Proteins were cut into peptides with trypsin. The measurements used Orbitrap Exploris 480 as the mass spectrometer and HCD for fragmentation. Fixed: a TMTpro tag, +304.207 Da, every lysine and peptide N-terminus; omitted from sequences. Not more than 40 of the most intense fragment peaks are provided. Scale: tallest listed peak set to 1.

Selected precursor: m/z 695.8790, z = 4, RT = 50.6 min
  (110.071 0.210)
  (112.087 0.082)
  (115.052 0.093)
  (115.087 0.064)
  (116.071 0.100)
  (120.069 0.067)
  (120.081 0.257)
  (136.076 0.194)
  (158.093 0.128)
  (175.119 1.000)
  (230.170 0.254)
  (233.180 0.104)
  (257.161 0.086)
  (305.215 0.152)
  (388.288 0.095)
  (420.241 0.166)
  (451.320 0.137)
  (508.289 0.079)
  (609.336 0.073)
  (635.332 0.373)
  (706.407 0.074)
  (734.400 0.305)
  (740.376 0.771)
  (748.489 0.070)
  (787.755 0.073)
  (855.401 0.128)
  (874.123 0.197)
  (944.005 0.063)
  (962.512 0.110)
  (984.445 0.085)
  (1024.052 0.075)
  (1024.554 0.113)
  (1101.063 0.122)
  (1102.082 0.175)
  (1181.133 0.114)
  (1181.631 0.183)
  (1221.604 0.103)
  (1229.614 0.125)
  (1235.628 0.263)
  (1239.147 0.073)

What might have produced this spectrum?
  DGTGVVEFVRKEDMTYAVR - 99%

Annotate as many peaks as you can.
175.12	y1
740.38	y6
635.33	b4
734.40	b5
120.08	immonium F
136.08	immonium Y
1181.63	y18++ iso1
420.24	b1
305.22	cleaved tag
158.09	y1-NH3
855.40	y7
1181.13	y18++
1024.55	y14++ iso1
962.51	b7
257.16	y2-NH3
984.45	y8
112.09	immonium R-NH3
508.29	y4
1024.05	y14++
706.41	a5
787.76	y18+++
609.34	y5

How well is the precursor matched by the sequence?
The theoretical m/z is 695.8779, which gives an error of +1.6 ppm.